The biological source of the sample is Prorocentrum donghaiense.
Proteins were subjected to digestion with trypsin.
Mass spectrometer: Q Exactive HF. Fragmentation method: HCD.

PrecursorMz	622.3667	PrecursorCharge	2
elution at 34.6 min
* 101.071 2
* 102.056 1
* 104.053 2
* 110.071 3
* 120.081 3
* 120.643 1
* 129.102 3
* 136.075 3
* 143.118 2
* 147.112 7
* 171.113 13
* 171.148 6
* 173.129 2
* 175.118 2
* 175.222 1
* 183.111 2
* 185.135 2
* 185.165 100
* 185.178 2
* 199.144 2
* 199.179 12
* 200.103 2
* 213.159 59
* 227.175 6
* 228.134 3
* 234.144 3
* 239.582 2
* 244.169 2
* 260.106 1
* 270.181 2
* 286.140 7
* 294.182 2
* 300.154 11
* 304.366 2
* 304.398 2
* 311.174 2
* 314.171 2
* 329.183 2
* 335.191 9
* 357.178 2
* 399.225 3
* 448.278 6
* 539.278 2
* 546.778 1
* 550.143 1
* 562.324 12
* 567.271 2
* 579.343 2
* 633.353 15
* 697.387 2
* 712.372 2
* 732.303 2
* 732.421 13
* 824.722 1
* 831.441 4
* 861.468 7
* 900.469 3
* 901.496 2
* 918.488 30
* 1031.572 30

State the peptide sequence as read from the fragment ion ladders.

Precursor at m/z 622.3667 and 2+, hence neutral mass 1242.719 Da.

y series, read from the C-terminus, beginning at water plus a proton (19.018):
y1 147.112: +128.094 = K
y2 234.144: +87.032 = S
y3 335.191: +101.047 = T
y4 448.278: +113.087 = L/I
y5 562.324: +114.046 = N
y6 633.353: +71.029 = A
y7 732.421: +99.068 = V
y8 861.468: +129.047 = E
y9 918.488: +57.020 = G
y10 1031.572: +113.084 = L/I
From the last y ion to the whole peptide (MH+): 212.15 = a gap consistent with L/I + V

Result: <212.15>LGEVANLTSK, incomplete where a mass is shown. L stands for leucine or isoleucine, which have the same mass.

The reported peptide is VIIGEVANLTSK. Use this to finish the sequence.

212.15 Da is VI, whose residues add up to 212.152.
The whole peptide comes to 1242.718 Da, against 1242.719 measured.

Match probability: 0.99
Explained peaks: 102.056 is Imm-E; 129.102 is y1-H2O; 143.118 is internal-IG-CO; 147.112 is y1; 171.113 is internal-IG; 185.165 is a2; 199.179 is internal-II-CO; 213.159 is b2; 227.175 is internal-II; 228.134 is internal-NL; 234.144 is y2; 286.140 is internal-GEV; 300.154 is internal-IGE; 329.183 is internal-NLT; 335.191 is y3; 357.178 is internal-GEVA; 399.225 is internal-IGEV; 448.278 is y4; 562.324 is y5; 633.353 is y6; 732.421 is y7; 861.468 is y8; 900.469 is y9-H2O; 918.488 is y9; 1031.572 is y10